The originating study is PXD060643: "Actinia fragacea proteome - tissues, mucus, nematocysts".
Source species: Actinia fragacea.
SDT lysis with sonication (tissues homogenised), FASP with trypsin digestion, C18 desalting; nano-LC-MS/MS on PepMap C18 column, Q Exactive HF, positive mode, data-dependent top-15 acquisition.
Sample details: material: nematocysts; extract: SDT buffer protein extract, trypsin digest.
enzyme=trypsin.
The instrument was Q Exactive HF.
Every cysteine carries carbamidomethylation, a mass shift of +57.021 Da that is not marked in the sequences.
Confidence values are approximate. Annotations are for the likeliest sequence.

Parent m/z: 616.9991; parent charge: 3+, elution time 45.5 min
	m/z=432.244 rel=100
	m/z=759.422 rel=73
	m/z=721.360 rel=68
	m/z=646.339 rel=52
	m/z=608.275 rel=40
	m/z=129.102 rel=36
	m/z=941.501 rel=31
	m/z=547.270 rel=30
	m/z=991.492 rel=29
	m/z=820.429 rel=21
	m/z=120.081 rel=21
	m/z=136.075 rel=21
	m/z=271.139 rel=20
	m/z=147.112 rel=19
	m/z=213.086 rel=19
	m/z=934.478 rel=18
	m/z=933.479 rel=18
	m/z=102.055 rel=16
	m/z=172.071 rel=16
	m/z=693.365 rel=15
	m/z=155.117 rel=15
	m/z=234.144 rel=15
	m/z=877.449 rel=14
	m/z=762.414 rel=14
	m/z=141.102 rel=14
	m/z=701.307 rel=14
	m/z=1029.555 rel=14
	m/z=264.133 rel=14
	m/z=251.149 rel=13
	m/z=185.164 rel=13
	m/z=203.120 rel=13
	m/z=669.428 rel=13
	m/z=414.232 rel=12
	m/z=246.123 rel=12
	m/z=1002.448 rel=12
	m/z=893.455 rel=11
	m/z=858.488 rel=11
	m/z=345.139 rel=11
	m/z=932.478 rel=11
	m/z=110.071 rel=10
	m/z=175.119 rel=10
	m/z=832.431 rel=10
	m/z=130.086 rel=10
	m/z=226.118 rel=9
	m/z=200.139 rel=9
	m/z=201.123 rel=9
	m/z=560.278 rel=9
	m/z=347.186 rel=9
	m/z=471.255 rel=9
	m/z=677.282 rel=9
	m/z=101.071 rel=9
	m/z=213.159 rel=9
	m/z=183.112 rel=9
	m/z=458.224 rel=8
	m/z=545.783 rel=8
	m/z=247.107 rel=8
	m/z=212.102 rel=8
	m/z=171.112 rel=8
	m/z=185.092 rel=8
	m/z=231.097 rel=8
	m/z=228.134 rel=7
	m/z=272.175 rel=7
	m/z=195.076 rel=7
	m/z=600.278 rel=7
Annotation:
y1 +K 147.112
y2 +S 234.144
y4 +PT 432.244
y5 +D 547.270
y6 +V 646.339
y7 +L 759.422
y8 +V 858.488
y10 +GN 1029.555
b2 +LH 251.149
b6 608.275
b7 +I 721.360
b8 +V 820.429
b9 +G 877.449
b10 +N 991.492
b11^2 +V 545.783
y1-H2O 129.102
y1-NH3 130.086
y4-H2O 414.232
a7 693.365
GI internal 171.112
GN internal 172.071
DP-CO internal 185.092
IV-CO internal 185.164
DP internal 213.086
IV internal 213.159
VGN internal 271.139
E immonium 102.055
H immonium 110.071
Sequence: LHEGNGIVGNVLVDPTSK, 0.99
Mods: none | Elemental formula: C80H133N23O27 | Precursor error: +0.7 ppm | Intensity explained: 62% | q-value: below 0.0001 | From protein: mannose-1-phosphate guanylyltransferase (LOC116298247, A0A6P8I3R2) | Protein positions: 244-261 | Order taken from the database: L1-H2, E3-G6, P15-T16